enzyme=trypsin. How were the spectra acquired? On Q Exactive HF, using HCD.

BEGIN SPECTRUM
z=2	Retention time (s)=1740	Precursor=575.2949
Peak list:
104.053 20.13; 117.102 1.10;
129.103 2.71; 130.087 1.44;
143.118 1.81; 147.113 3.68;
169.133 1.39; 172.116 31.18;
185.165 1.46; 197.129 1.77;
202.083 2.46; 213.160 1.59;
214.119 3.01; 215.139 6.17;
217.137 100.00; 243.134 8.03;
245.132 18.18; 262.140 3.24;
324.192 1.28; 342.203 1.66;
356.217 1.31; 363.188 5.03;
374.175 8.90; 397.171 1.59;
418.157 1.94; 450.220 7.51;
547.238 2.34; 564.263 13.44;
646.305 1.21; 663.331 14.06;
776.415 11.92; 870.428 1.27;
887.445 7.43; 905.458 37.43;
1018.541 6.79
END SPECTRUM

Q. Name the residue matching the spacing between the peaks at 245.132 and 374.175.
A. Subtraction gives 129.043, which matches the residue mass of glutamate (E) (129.043).

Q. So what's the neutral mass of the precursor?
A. Applying (m/z − 1.00728) × 2 yields 1148.575 Da.

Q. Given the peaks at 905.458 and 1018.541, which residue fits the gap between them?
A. With a residue mass of 113.084, leucine or isoleucine (L/I) matches the gap of 113.083.

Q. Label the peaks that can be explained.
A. 104.053 immonium M; 129.103 y1-H2O; 130.087 y1-NH3; 147.113 y1; 185.165 int. LV-CO; 202.083 int. NS; 213.160 int. LV; 214.119 int. VN; 215.139 int. IE-CO; 217.137 a2; 243.134 int. IE; 245.132 b2; 262.140 y2; 324.192 int. ELV-H2O; 342.203 int. ELV; 356.217 int. IEL; 363.188 y3; 374.175 b3; 418.157 int. NSTD; 450.220 y4; 547.238 y5-NH3; 564.263 y5; 646.305 y6-NH3; 663.331 y6; 776.415 y7; 887.445 y8-H2O; 905.458 y8; 1018.541 y9

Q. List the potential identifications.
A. MIELVNSTDK (confidence 99%)

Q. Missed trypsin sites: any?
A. None present.

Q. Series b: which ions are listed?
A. b2 and b3.